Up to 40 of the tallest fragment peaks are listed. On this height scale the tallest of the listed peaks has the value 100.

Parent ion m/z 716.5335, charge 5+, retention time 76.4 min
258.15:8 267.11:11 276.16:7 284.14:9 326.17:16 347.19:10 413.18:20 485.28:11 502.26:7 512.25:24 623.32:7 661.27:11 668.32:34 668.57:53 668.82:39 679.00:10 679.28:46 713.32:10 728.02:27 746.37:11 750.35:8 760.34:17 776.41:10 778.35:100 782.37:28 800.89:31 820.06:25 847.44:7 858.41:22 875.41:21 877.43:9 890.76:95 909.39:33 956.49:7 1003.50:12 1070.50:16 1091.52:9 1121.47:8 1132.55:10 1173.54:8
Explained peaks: 276.16: y2 | 347.19: y3 | 746.37: y7 | 875.41: y8 | 1003.50: y9 | 502.26: y9^2+ | 1132.55: y10 | 623.32: y11^2+ | 800.89: y14^2+ | 679.00: y17^3+ | 1091.52: y18^2+ | 728.02: y18^3+ | 782.37: y19^3+ | 820.06: y20^3+ | 890.76: y22^3+ | 267.11: b2 | 679.28: b5 | 778.35: b6 | 909.39: b7 | 1121.47: b9 | 258.15: y2-H2O | 661.27: b5-H2O | 760.34: b6-H2O | 284.14: internal PW | 326.17: internal PDL | 413.18: internal PWE | 512.25: internal PWEV
Proposed peptides:
1. EHPWEVMPDLYFYRDPEEIEKEEQAAAEK (0.99)
Mods: none | Calculated monoisotopic mass: 3577.6348 Da | Explained intensity: 72% | Backbone bonds with an ion: 16 of 28 | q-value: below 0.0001 | Measured neutral mass: 3577.631 Da

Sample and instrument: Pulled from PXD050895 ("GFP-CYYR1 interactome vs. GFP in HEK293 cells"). The material is from Homo sapiens. Conditions of this sample: strain: HEK293; material: cell lysate; extract: GFP-Trap affinity pull-down. The sample was digested using trypsin. Measured on Q Exactive HF-X (HCD).